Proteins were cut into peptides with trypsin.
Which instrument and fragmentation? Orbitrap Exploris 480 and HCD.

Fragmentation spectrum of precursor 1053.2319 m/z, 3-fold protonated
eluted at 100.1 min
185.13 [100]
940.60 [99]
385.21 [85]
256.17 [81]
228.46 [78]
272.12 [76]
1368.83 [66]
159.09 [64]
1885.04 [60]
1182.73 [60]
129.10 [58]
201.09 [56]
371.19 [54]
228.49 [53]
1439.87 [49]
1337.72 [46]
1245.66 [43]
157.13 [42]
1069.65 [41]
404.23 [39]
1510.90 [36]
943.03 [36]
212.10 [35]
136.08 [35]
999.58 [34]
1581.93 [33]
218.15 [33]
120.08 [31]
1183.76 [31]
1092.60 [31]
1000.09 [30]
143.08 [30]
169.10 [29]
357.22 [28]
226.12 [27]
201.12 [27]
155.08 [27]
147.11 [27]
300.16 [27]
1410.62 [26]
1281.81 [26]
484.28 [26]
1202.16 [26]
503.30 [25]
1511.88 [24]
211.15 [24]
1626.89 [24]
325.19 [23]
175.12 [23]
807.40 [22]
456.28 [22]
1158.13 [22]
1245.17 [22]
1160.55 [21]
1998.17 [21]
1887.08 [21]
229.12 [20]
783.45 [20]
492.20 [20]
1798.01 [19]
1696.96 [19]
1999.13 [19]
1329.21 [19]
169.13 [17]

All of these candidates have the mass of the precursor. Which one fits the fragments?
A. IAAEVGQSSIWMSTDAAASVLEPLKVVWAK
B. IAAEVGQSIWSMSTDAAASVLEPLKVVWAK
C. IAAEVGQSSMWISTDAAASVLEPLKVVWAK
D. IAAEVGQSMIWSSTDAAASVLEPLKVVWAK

IAAEVGQSSMWISTDAAASVLEPLKVVWAK, option C.

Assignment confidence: 90%
Labelled peaks:
147.11,y1
218.15,y2
404.23,y3
503.30,y4
940.60,y8
1069.65,y9
1182.73,y10
1281.81,y11
1368.83,y12
1439.87,y13
1510.90,y14
1581.93,y15
1696.96,y16
1798.01,y17
1885.04,y18
943.03,y18 2+
999.58,y19 2+
1092.60,y20 2+
1158.13,y21 2+
1245.17,y23 2+
1337.72,y25 2+
185.13,b2
256.17,b3
385.21,b4
484.28,b5
1160.55,b11
129.10,y1-H2O
201.12,y2-NH3
357.22,y6-NH3 2+
1329.21,y25-NH3 2+
157.13,a2
456.28,a5
143.08,int. AA
201.09,int. AE
211.15,int. PL
229.12,int. EV
272.12,int. AAE
300.16,int. AEV
371.19,int. AAEV
492.20,int. SSMW
159.09,imm(W)